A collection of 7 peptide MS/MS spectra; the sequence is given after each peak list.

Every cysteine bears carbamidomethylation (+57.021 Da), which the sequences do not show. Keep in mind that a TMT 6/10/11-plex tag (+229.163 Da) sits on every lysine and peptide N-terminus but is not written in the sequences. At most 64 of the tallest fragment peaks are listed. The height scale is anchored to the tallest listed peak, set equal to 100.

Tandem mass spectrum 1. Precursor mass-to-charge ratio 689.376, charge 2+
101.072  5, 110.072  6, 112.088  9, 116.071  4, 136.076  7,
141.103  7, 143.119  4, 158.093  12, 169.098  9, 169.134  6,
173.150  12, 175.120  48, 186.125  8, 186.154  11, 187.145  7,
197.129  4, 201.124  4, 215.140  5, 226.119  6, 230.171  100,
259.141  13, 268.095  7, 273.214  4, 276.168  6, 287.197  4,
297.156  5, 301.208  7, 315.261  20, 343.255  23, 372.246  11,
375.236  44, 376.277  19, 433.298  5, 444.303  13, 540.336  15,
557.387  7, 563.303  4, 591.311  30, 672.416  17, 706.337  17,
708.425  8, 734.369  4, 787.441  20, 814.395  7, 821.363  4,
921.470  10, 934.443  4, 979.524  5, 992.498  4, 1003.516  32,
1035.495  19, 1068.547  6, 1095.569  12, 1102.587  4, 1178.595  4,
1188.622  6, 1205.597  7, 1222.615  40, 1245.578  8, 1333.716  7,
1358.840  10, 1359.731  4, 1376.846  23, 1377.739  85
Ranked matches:
1) ITIDDTDVTR, secure, 99%
Molecular formula: C55[13C]4H101N14[15N]O22
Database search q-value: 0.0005
Source protein: ABC transporter ATP-binding protein (H16_A1397, Q0KBT8)
Organism: Cupriavidus necator
Precursor neutral mass: 1376.737 Da
Fragment ions:
101.072  5 n/a, 110.072  6 n/a, 112.088  9 immonium R-NH3, 116.071  4 n/a, 136.076  7 n/a,
141.103  7 n/a, 143.119  4 n/a, 158.093  12 y1-NH3, 169.098  9 n/a, 169.134  6 n/a,
173.150  12 n/a, 175.120  48 y1, 186.125  8 n/a, 186.154  11 n/a, 187.145  7 n/a,
197.129  4 n/a, 201.124  4 n/a, 215.140  5 n/a, 226.119  6 n/a, 230.171  100 whole tag,
259.141  13 y2-NH3, 268.095  7 n/a, 273.214  4 n/a, 276.168  6 y2, 287.197  4 n/a,
297.156  5 n/a, 301.208  7 n/a, 315.261  20 a1, 343.255  23 b1, 372.246  11 n/a,
375.236  44 y3, 376.277  19 n/a, 433.298  5 n/a, 444.303  13 b2, 540.336  15 n/a,
557.387  7 b3, 563.303  4 n/a, 591.311  30 y5, 672.416  17 b4, 706.337  17 y6,
708.425  8 n/a, 734.369  4 n/a, 787.441  20 b5, 814.395  7 n/a, 821.363  4 y7,
921.470  10 n/a, 934.443  4 y8, 979.524  5 n/a, 992.498  4 n/a, 1003.516  32 b7,
1035.495  19 y9, 1068.547  6 n/a, 1095.569  12 n/a, 1102.587  4 b8, 1178.595  4 n/a,
1188.622  6 n/a, 1205.597  7 n/a, 1222.615  40 n/a, 1245.578  8 n/a, 1333.716  7 n/a,
1358.840  10 n/a, 1359.731  4 n/a, 1376.846  23 n/a, 1377.739  85 precursor

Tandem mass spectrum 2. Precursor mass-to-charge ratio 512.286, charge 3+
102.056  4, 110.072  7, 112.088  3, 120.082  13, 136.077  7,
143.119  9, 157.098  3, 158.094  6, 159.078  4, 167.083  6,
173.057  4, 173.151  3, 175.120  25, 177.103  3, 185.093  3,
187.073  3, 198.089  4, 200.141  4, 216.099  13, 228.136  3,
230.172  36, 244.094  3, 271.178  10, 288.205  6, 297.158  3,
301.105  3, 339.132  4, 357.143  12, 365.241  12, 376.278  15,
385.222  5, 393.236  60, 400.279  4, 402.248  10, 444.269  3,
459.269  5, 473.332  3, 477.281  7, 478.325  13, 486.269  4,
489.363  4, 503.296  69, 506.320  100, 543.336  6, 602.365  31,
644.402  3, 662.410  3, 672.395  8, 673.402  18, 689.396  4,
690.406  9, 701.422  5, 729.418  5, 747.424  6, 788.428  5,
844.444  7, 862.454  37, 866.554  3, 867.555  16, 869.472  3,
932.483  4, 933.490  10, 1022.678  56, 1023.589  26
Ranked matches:
1) YLPSGDAVTNIR, secure, 99%
Molecular formula: C65[13C]4H112N17[15N]O21
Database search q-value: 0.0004
Precursor neutral mass: 1533.836 Da
Fragment ions:
102.056  4 n/a, 110.072  7 n/a, 112.088  3 immonium R-NH3, 120.082  13 n/a, 136.077  7 immonium Y,
143.119  9 n/a, 157.098  3 int(PS-CO), 158.094  6 y1-NH3, 159.078  4 int(DA-CO), 167.083  6 int(PS-H2O),
173.057  4 int(GD), 173.151  3 n/a, 175.120  25 y1, 177.103  3 n/a, 185.093  3 int(PS),
187.073  3 int(DA), 198.089  4 int(TN-H2O), 200.141  4 int(NI-CO), 216.099  13 int(TN), 228.136  3 int(NI),
230.172  36 whole tag, 244.094  3 int(GDA), 271.178  10 y2-NH3, 288.205  6 y2, 297.158  3 n/a,
301.105  3 n/a, 339.132  4 n/a, 357.143  12 int(PSGD), 365.241  12 a1, 376.278  15 n/a,
385.222  5 y3-NH3, 393.236  60 b1, 400.279  4 n/a, 402.248  10 y3, 444.269  3 n/a,
459.269  5 n/a, 473.332  3 n/a, 477.281  7 n/a, 478.325  13 a2, 486.269  4 y4-NH3,
489.363  4 n/a, 503.296  69 y4, 506.320  100 b2, 543.336  6 n/a, 602.365  31 y5,
644.402  3 n/a, 662.410  3 a4, 672.395  8 b4-H2O, 673.402  18 y6, 689.396  4 n/a,
690.406  9 b4, 701.422  5 n/a, 729.418  5 b5-H2O, 747.424  6 b5, 788.428  5 y7,
844.444  7 b6-H2O, 862.454  37 b6, 866.554  3 n/a, 867.555  16 n/a, 869.472  3 n/a,
932.483  4 y9, 933.490  10 b7, 1022.678  56 n/a, 1023.589  26 n/a

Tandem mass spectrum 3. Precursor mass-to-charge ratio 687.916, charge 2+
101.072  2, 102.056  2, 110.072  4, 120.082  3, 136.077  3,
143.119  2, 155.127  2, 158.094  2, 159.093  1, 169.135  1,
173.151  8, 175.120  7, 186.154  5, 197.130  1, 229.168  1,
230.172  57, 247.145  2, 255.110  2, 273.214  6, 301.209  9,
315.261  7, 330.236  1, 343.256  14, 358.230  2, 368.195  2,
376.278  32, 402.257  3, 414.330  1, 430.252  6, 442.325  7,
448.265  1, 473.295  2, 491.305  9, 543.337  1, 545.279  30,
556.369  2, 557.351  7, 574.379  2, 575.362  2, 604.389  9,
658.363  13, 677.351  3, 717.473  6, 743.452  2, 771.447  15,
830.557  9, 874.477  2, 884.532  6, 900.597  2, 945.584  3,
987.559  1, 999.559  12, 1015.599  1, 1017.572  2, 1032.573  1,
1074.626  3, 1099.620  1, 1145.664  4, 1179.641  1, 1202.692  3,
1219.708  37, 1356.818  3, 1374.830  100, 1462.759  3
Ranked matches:
1) AEDLLIDK, secure, 99%
Molecular formula: C56[13C]8H109N11[15N]2O19
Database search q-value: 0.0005
Source protein: Catalase-peroxidase (katG, Q0K815)
Organism: Cupriavidus necator
Precursor neutral mass: 1373.817 Da
Fragment ions:
101.072  2 n/a, 102.056  2 immonium E, 110.072  4 n/a, 120.082  3 n/a, 136.077  3 n/a,
143.119  2 n/a, 155.127  2 n/a, 158.094  2 n/a, 159.093  1 n/a, 169.135  1 n/a,
173.151  8 n/a, 175.120  7 n/a, 186.154  5 n/a, 197.130  1 n/a, 229.168  1 n/a,
230.172  57 whole tag, 247.145  2 n/a, 255.110  2 n/a, 273.214  6 a1, 301.209  9 b1,
315.261  7 n/a, 330.236  1 n/a, 343.256  14 n/a, 358.230  2 n/a, 368.195  2 n/a,
376.278  32 y1, 402.257  3 a2, 414.330  1 n/a, 430.252  6 b2, 442.325  7 n/a,
448.265  1 n/a, 473.295  2 y6++, 491.305  9 y2, 543.337  1 n/a, 545.279  30 b3,
556.369  2 n/a, 557.351  7 n/a, 574.379  2 n/a, 575.362  2 n/a, 604.389  9 y3,
658.363  13 b4, 677.351  3 n/a, 717.473  6 y4, 743.452  2 a5, 771.447  15 b5,
830.557  9 y5, 874.477  2 n/a, 884.532  6 b6, 900.597  2 n/a, 945.584  3 y6,
987.559  1 n/a, 999.559  12 b7, 1015.599  1 n/a, 1017.572  2 n/a, 1032.573  1 n/a,
1074.626  3 y7, 1099.620  1 n/a, 1145.664  4 n/a, 1179.641  1 n/a, 1202.692  3 n/a,
1219.708  37 n/a, 1356.818  3 n/a, 1374.830  100 precursor, 1462.759  3 n/a

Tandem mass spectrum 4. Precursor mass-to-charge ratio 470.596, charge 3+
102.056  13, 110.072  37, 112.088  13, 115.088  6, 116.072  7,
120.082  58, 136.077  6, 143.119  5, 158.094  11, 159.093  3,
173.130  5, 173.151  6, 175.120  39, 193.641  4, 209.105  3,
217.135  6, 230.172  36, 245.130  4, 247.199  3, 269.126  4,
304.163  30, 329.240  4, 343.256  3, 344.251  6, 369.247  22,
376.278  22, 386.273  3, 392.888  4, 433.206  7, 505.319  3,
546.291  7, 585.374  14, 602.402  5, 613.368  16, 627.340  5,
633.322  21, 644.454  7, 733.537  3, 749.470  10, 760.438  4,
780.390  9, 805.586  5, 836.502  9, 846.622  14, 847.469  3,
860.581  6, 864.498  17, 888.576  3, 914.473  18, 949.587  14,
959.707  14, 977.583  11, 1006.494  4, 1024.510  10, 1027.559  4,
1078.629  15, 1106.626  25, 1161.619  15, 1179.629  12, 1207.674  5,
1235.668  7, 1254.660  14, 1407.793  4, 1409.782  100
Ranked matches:
1) RPFFSLEER, secure, 99%
Molecular formula: C62[13C]4H101N16[15N]O17
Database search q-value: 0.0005
Source protein: Phosphopantetheine adenylyltransferase (coaD, Q0KEQ3)
Organism: Cupriavidus necator
Precursor neutral mass: 1408.766 Da
Fragment ions:
102.056  13 immonium E, 110.072  37 n/a, 112.088  13 immonium R-NH3, 115.088  6 n/a, 116.072  7 n/a,
120.082  58 immonium F, 136.077  6 n/a, 143.119  5 n/a, 158.094  11 y1-NH3, 159.093  3 n/a,
173.130  5 n/a, 173.151  6 n/a, 175.120  39 y1, 193.641  4 b1++, 209.105  3 n/a,
217.135  6 n/a, 230.172  36 whole tag, 245.130  4 n/a, 247.199  3 n/a, 269.126  4 n/a,
304.163  30 y2, 329.240  4 n/a, 343.256  3 n/a, 344.251  6 n/a, 369.247  22 n/a,
376.278  22 n/a, 386.273  3 b1, 392.888  4 n/a, 433.206  7 y3, 505.319  3 n/a,
546.291  7 y4, 585.374  14 n/a, 602.402  5 a3, 613.368  16 b3-NH3, 627.340  5 n/a,
633.322  21 y5, 644.454  7 n/a, 733.537  3 n/a, 749.470  10 n/a, 760.438  4 b4-NH3,
780.390  9 y6, 805.586  5 n/a, 836.502  9 a5, 846.622  14 n/a, 847.469  3 b5-NH3,
860.581  6 n/a, 864.498  17 b5, 888.576  3 n/a, 914.473  18 n/a, 949.587  14 a6,
959.707  14 n/a, 977.583  11 b6, 1006.494  4 y8-H2O, 1024.510  10 y8, 1027.559  4 n/a,
1078.629  15 a7, 1106.626  25 b7, 1161.619  15 n/a, 1179.629  12 n/a, 1207.674  5 a8,
1235.668  7 b8, 1254.660  14 n/a, 1407.793  4 n/a, 1409.782  100 precursor

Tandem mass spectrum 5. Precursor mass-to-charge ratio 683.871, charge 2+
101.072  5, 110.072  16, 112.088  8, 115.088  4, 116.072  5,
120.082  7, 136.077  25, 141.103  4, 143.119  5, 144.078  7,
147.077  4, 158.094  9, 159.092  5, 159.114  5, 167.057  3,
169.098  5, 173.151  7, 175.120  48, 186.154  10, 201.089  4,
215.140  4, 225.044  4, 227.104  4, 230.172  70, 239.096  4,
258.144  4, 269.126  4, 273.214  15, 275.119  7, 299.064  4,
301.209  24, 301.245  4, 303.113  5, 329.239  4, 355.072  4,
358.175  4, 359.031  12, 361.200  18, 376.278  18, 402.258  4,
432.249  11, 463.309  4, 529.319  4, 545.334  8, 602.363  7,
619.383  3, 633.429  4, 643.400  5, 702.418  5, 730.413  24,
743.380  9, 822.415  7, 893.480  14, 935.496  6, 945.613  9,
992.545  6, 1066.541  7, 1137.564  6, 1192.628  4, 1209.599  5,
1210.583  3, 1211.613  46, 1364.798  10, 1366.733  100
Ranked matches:
1) AMLGQYVAER, secure, 99%
Molecular formula: C57[13C]4H100N15[15N]O17S
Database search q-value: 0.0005
Source protein: NAD(P)-dependent oxidoreductase (H16_A2895, Q0K7Q0)
Organism: Cupriavidus necator
Precursor neutral mass: 1365.727 Da
Fragment ions:
101.072  5 immonium Q, 110.072  16 n/a, 112.088  8 immonium R-NH3, 115.088  4 n/a, 116.072  5 n/a,
120.082  7 n/a, 136.077  25 immonium Y, 141.103  4 n/a, 143.119  5 n/a, 144.078  7 n/a,
147.077  4 n/a, 158.094  9 y1-NH3, 159.092  5 n/a, 159.114  5 n/a, 167.057  3 n/a,
169.098  5 n/a, 173.151  7 n/a, 175.120  48 y1, 186.154  10 n/a, 201.089  4 n/a,
215.140  4 n/a, 225.044  4 n/a, 227.104  4 n/a, 230.172  70 whole tag, 239.096  4 n/a,
258.144  4 n/a, 269.126  4 n/a, 273.214  15 a1, 275.119  7 n/a, 299.064  4 n/a,
301.209  24 b1, 301.245  4 n/a, 303.113  5 n/a, 329.239  4 n/a, 355.072  4 n/a,
358.175  4 y3-NH3, 359.031  12 n/a, 361.200  18 n/a, 376.278  18 n/a, 402.258  4 n/a,
432.249  11 b2, 463.309  4 n/a, 529.319  4 n/a, 545.334  8 b3, 602.363  7 n/a,
619.383  3 n/a, 633.429  4 n/a, 643.400  5 n/a, 702.418  5 a5, 730.413  24 b5,
743.380  9 n/a, 822.415  7 y7, 893.480  14 b6, 935.496  6 y8, 945.613  9 n/a,
992.545  6 b7, 1066.541  7 y9, 1137.564  6 n/a, 1192.628  4 b9, 1209.599  5 n/a,
1210.583  3 n/a, 1211.613  46 n/a, 1364.798  10 n/a, 1366.733  100 precursor

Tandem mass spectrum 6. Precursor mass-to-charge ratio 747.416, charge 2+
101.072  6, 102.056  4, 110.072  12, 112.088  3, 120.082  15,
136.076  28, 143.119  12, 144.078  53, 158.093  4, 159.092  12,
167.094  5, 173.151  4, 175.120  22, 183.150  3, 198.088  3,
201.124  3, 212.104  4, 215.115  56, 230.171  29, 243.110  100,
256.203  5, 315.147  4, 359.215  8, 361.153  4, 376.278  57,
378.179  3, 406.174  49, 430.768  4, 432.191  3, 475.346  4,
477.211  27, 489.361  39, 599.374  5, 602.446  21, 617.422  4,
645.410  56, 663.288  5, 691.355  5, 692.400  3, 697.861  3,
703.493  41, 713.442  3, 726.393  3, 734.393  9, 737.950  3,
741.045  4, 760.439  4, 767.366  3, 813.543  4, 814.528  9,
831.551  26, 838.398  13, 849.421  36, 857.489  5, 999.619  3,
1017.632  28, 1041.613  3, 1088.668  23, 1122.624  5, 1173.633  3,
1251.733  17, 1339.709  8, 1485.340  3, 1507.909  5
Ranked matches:
1) EIFDDPLFIR, probable, 90%
Molecular formula: C68[13C]4H109N14[15N]O19
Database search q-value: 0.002
Source protein: LysR family transcriptional regulator (phcA, Q0K702)
Organism: Cupriavidus necator
Precursor neutral mass: 1492.817 Da
Fragment ions:
101.072  6 n/a, 102.056  4 immonium E, 110.072  12 n/a, 112.088  3 immonium R-NH3, 120.082  15 immonium F,
136.076  28 n/a, 143.119  12 n/a, 144.078  53 n/a, 158.093  4 y1-NH3, 159.092  12 n/a,
167.094  5 n/a, 173.151  4 n/a, 175.120  22 y1, 183.150  3 n/a, 198.088  3 n/a,
201.124  3 n/a, 212.104  4 n/a, 215.115  56 n/a, 230.171  29 whole tag, 243.110  100 n/a,
256.203  5 n/a, 315.147  4 n/a, 359.215  8 b1, 361.153  4 n/a, 376.278  57 n/a,
378.179  3 n/a, 406.174  49 n/a, 430.768  4 n/a, 432.191  3 n/a, 475.346  4 n/a,
477.211  27 n/a, 489.361  39 n/a, 599.374  5 n/a, 602.446  21 n/a, 617.422  4 n/a,
645.410  56 y5, 663.288  5 n/a, 691.355  5 n/a, 692.400  3 n/a, 697.861  3 n/a,
703.493  41 n/a, 713.442  3 n/a, 726.393  3 n/a, 734.393  9 b4, 737.950  3 n/a,
741.045  4 n/a, 760.439  4 y6, 767.366  3 n/a, 813.543  4 n/a, 814.528  9 n/a,
831.551  26 n/a, 838.398  13 n/a, 849.421  36 b5, 857.489  5 n/a, 999.619  3 n/a,
1017.632  28 n/a, 1041.613  3 n/a, 1088.668  23 n/a, 1122.624  5 n/a, 1173.633  3 n/a,
1251.733  17 n/a, 1339.709  8 n/a, 1485.340  3 n/a, 1507.909  5 n/a

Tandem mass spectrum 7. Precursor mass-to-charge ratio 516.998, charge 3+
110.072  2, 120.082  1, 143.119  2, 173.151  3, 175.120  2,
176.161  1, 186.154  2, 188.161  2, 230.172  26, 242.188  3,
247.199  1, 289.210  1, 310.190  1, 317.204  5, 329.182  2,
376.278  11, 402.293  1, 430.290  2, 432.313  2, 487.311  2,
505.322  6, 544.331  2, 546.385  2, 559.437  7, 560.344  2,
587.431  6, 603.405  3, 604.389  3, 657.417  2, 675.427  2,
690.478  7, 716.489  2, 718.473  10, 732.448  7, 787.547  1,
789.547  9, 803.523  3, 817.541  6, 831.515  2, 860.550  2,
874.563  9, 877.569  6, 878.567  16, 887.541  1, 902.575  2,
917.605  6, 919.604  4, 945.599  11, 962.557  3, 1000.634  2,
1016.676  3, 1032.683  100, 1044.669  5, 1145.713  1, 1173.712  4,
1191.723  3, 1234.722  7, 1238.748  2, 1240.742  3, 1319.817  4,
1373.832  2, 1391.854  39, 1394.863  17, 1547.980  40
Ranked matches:
1) KMVGAVEK, secure, 99%
Molecular formula: C61[13C]12H128N13[15N]3O17S
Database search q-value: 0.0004
Source protein: Ribosome-recycling factor (frr, Q0KA19)
Organism: Cupriavidus necator
Precursor neutral mass: 1547.972 Da
Fragment ions:
110.072  2 n/a, 120.082  1 n/a, 143.119  2 n/a, 173.151  3 n/a, 175.120  2 n/a,
176.161  1 n/a, 186.154  2 n/a, 188.161  2 n/a, 230.172  26 whole tag, 242.188  3 n/a,
247.199  1 n/a, 289.210  1 n/a, 310.190  1 n/a, 317.204  5 n/a, 329.182  2 n/a,
376.278  11 y1, 402.293  1 n/a, 430.290  2 n/a, 432.313  2 n/a, 487.311  2 y2-H2O,
505.322  6 y2, 544.331  2 n/a, 546.385  2 n/a, 559.437  7 a1, 560.344  2 n/a,
587.431  6 b1, 603.405  3 n/a, 604.389  3 y3, 657.417  2 y4-H2O, 675.427  2 y4,
690.478  7 a2, 716.489  2 n/a, 718.473  10 b2, 732.448  7 y5, 787.547  1 n/a,
789.547  9 a3, 803.523  3 n/a, 817.541  6 b3, 831.515  2 y6, 860.550  2 n/a,
874.563  9 b4, 877.569  6 n/a, 878.567  16 n/a, 887.541  1 n/a, 902.575  2 n/a,
917.605  6 a5, 919.604  4 n/a, 945.599  11 b5, 962.557  3 y7, 1000.634  2 n/a,
1016.676  3 a6, 1032.683  100 n/a, 1044.669  5 b6, 1145.713  1 a7, 1173.712  4 b7,
1191.723  3 n/a, 1234.722  7 n/a, 1238.748  2 n/a, 1240.742  3 n/a, 1319.817  4 n/a,
1373.832  2 n/a, 1391.854  39 n/a, 1394.863  17 n/a, 1547.980  40 n/a

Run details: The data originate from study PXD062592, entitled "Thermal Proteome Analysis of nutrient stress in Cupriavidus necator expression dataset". The origin of the sample is Cupriavidus necator H16. The protease used was trypsin. Mass spectrometer: Q Exactive. Multiply charged fragments may be listed at their singly charged m/z, since the data were charge-deconvoluted.